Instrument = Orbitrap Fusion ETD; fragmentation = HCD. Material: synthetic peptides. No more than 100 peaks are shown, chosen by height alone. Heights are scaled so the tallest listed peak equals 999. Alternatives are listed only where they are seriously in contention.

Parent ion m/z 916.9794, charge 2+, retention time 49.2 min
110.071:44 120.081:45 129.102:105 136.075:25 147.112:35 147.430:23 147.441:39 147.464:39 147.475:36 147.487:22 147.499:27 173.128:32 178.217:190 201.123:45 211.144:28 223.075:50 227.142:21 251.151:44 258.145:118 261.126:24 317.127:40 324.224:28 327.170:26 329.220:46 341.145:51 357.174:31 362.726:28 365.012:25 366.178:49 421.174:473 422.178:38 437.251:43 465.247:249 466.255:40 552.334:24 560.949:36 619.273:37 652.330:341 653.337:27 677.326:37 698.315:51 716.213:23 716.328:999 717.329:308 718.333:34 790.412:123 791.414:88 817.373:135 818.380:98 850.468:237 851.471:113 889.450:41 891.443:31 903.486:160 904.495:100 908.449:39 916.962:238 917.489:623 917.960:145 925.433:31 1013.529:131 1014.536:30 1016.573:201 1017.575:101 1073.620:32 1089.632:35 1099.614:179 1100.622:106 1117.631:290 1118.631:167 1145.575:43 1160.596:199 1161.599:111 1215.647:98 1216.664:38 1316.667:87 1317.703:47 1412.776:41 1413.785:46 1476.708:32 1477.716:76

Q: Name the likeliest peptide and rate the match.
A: HLDVPDIIITPPTPTGM(+15.99)
Conf.: very high, 99%
Next best: none

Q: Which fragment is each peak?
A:
223.075  y2+
421.174  y4+
619.273  y6+
716.328  y7+
817.373  y8+
251.151  b2+
366.178  b3+
465.247  b4+
677.326  b6+
790.412  b7+
903.486  b8+
1016.573  b9+
1117.631  b10+
1412.776  b13+
357.174  y4-CH4SO+
652.330  y7-CH4SO+
698.315  y7-H2O+
1099.614  b10-H2O+
437.251  a4+
1089.632  a10+
908.449  p-NH3++
552.334  internal PDIII
110.071  imm. H
422.178  y4+ iso1
466.255  b4+ iso1
653.337  y7-CH4SO+ iso1
717.329  y7+ iso1
718.333  y7+ iso2
791.414  b7+ iso1
818.380  y8+ iso1
904.495  b8+ iso1
1017.575  b9+ iso1
1100.622  b10-H2O+ iso1
1118.631  b10+ iso1
1413.785  b13+ iso1

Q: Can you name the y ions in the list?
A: y2, y4, y6, y7 and y8.

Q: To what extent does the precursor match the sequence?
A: The calculated m/z equals 916.9768; accordingly, the error equals +2.9 ppm.